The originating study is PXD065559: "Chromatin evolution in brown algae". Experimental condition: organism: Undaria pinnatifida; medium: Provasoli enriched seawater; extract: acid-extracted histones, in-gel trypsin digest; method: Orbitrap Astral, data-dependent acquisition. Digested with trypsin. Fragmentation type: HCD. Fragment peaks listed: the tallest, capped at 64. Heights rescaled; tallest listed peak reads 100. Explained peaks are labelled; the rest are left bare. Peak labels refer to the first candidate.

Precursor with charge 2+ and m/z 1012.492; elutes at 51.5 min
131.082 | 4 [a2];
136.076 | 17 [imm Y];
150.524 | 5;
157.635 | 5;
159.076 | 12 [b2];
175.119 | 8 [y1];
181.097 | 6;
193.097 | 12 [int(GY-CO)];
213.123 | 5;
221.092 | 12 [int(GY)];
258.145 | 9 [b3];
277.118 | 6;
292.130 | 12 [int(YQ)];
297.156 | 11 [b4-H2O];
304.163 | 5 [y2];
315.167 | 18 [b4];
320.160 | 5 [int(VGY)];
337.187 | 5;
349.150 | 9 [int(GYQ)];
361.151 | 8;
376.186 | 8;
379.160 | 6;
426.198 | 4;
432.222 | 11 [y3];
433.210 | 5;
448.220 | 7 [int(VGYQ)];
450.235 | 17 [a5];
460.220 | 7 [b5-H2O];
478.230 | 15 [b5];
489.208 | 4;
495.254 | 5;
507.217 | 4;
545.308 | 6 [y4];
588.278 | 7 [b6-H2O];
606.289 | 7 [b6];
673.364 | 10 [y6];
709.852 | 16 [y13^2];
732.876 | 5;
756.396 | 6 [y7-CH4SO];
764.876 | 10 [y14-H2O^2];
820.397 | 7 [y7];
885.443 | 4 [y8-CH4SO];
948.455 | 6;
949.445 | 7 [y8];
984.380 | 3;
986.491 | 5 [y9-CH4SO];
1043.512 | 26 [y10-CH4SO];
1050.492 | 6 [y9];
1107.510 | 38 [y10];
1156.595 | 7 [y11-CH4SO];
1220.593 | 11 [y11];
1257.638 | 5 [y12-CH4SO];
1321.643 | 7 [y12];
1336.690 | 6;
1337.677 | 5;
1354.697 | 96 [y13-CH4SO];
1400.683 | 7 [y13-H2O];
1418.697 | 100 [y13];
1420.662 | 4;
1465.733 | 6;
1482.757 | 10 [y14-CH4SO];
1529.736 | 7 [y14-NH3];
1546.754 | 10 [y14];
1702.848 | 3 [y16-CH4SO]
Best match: SAVGYQPTLGTEM[+15.9949]GALQER, probability 99%
Formula: C85H138N24O31S; Calculated mass: 2022.9681 Da; Matched intensity: 85%; Bonds covered: 16 of 18; Observed mass: 2022.969 Da; Termini: one end was not made by the enzyme